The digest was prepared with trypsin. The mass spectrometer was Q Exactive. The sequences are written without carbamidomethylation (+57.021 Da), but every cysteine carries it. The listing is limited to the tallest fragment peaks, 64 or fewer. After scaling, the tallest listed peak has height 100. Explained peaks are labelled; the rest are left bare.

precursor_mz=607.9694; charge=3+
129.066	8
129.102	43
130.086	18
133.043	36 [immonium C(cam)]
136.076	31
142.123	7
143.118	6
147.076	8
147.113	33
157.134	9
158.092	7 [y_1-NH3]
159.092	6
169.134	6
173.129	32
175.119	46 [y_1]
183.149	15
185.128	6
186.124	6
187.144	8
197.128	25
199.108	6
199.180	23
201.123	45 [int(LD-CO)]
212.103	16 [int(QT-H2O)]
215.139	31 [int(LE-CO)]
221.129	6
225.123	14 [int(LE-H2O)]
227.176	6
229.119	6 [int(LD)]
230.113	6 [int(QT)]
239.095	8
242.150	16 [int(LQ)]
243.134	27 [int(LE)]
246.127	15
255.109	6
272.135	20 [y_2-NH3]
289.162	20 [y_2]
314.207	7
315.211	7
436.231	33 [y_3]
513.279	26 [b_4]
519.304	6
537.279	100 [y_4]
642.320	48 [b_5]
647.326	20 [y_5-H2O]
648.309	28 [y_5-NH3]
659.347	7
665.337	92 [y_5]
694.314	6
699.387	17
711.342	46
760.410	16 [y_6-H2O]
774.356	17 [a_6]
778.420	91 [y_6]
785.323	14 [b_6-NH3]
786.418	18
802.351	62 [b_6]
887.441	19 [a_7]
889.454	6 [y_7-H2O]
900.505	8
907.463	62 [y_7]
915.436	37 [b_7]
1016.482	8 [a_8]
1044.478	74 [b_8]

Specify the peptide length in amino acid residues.
Length: 14 residues.

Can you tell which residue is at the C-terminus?
The residue is arginine (R).

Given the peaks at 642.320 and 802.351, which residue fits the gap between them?
The step is 160.031; cysteine (C) with carbamidomethylation has residue mass 160.031 and matches it.

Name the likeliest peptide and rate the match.
QRLDECLELQTFNR
Confidence: confident

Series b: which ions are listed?
b4, b5, b6, b7 and b8.

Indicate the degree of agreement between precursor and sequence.
m/z (calc) = 607.9686; error = +1.3 ppm.

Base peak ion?
The signal at m/z 537.279 corresponds to y_4, namely the last 4 residues (TFNR), charge 1+.

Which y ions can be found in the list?
y1, y2, y3, y4, y5, y6 and y7.